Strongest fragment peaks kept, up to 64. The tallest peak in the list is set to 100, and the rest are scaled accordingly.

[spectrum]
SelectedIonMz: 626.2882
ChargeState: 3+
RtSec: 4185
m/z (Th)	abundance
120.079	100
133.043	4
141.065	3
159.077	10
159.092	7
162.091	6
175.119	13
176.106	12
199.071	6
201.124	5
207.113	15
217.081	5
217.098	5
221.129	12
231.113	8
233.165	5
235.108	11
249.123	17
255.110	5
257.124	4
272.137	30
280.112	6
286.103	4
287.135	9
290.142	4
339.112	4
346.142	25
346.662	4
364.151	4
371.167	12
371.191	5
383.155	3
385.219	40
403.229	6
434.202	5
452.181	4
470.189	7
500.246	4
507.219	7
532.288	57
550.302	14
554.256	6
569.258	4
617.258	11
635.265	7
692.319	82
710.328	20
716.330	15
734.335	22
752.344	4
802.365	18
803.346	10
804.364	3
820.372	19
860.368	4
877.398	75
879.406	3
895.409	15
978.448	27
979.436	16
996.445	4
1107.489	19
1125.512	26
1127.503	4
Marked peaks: nothing assigned
Ranking: no peptide assigned

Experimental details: Species in the dataset: Homo sapiens and Mus musculus. Digest: trypsin. The peptides were measured on Q Exactive.